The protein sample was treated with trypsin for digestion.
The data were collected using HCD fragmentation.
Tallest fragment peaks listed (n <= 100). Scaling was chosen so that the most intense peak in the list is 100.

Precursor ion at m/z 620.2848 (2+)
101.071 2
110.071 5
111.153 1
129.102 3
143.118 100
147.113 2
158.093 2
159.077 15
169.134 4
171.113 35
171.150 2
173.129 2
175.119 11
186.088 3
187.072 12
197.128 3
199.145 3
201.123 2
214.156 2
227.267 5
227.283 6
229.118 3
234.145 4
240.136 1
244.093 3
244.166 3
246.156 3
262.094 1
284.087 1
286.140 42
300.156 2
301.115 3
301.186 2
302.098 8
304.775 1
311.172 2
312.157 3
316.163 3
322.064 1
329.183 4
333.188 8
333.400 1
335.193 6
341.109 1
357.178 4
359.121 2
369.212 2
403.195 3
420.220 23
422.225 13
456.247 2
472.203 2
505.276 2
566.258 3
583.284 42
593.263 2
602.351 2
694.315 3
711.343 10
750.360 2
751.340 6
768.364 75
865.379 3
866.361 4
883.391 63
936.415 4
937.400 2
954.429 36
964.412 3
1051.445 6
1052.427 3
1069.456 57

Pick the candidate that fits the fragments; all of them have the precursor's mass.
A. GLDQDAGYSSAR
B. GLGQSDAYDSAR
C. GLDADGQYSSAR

Option C. The number of matched b and y ions is 10 for A, 5 for B and 14 for C.

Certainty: high
Explained peaks: 101.071 is imm Q, 143.118 is a2, 158.093 is y1-NH3, 159.077 is internal SA, 171.113 is b2, 175.119 is y1, 186.088 is internal GQ, 187.072 is internal DA, 201.123 is internal LD-CO, 229.118 is internal LD, 244.093 is internal ADG, 246.156 is y2, 286.140 is b3, 300.156 is internal LDA, 301.115 is internal DGQ, 302.098 is internal DAD, 316.163 is y3-NH3, 329.183 is a4, 333.188 is y3, 357.178 is b4, 359.121 is internal DADG, 403.195 is y4-NH3, 420.220 is y4, 472.203 is b5, 566.258 is y5-NH3, 583.284 is y5, 694.315 is y6-NH3, 711.343 is y6, 750.360 is y7-H2O, 751.340 is y7-NH3, 768.364 is y7, 865.379 is y8-H2O, 866.361 is y8-NH3, 883.391 is y8, 936.415 is y9-H2O, 937.400 is y9-NH3, 954.429 is y9, 1051.445 is y10-H2O, 1052.427 is y10-NH3, 1069.456 is y10